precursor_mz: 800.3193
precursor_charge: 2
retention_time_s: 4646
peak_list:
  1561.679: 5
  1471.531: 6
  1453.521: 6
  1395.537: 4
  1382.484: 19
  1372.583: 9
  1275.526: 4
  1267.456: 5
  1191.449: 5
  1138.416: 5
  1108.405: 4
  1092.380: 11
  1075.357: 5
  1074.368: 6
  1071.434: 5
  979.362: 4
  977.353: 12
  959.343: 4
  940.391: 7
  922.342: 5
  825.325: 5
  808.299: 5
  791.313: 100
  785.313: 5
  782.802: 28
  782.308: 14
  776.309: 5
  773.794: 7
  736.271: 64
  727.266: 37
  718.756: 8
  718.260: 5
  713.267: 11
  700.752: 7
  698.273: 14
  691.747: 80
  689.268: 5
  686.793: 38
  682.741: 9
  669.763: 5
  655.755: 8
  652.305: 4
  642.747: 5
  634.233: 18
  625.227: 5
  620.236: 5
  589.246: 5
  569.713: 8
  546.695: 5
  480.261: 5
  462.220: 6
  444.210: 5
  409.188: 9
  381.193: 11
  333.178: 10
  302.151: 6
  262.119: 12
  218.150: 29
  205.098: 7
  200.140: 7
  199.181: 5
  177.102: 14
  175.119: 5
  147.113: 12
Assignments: y1+ (147.113) | y2+ (218.150) | y3+ (333.178) | y4+ (462.220) | y9+ (1092.380) | y9++ (546.695) | y10+ (1191.449) | y11++ (669.763) | y12+ (1395.537) | y12++ (698.273) | b2+ (205.098) | b3+ (262.119) | b4+ (409.188) | b7+ (808.299) | b8+ (922.342) | b10+ (1138.416) | b11+ (1267.456) | b12+ (1382.484) | b13+ (1453.521) | y2-H2O+ (200.140) | y4-H2O+ (444.210) | y9-H2O+ (1074.368) | y9-NH3+ (1075.357) | y12-H2O++ (689.268) | a2+ (177.102) | a4+ (381.193) | prec-H2O++ (791.313)
Ranking:
  GFGFVDFNSEEDAK plus a calcium ion in place of two protons (+37.947 Da), site not determined (0.90)

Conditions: The sample was obtained from Cricetulus griseus. The sample: strain: CHO-K1GS (non-antibody producing); material: cell pellet; medium: CD FortiCHO with 4 mM L-glutamine; treatment: cycloheximide before harvest; dose: 100 µg/ml for 5 min; time: 96 h (exponential phase). Cleavage enzyme: trypsin. MS2 spectra: HCD, acquired on Orbitrap Eclipse.